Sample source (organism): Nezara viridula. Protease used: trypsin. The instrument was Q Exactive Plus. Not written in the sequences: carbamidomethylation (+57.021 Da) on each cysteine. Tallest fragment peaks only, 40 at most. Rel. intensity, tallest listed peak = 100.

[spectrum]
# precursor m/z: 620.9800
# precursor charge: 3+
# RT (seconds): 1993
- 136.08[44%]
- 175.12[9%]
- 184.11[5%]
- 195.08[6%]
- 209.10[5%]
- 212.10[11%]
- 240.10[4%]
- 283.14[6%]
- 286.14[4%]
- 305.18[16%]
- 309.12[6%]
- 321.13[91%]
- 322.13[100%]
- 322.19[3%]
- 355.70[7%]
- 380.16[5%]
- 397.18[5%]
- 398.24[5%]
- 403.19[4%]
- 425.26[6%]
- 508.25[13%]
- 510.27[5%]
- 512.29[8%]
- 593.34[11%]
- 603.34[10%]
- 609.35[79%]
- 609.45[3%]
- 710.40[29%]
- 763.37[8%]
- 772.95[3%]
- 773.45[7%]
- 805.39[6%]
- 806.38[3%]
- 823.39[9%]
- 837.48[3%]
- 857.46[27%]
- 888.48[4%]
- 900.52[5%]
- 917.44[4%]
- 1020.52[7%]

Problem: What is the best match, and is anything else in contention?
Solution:
#1 NPNAIETTYFTPSHLR | almost certain

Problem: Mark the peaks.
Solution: 136.08 imm Y, 175.12 y(1), 184.11 a(2), 195.08 b(2)-NH3, 212.10 b(2), 283.14 internal-PNA, 286.14 internal-TPS, 305.18 y(5)++, 309.12 b(3)-NH3, 355.70 y(6)++, 380.16 b(4)-NH3, 397.18 b(4), 425.26 y(3), 510.27 b(5), 512.29 y(4), 609.35 y(5), 710.40 y(6), 823.39 b(8)-H2O, 857.46 y(7), 1020.52 y(8)

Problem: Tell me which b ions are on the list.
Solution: b2, b4 and b5.

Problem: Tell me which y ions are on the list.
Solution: y1, y3, y4, y5, y6, y7 and y8.

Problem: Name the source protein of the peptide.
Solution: Caprin-1 dimerization domain-containing protein (NEZAVI_LOCUS9814, A0A9P0HFC4), residues 301 to 316.

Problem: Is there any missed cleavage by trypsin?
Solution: Count: 0.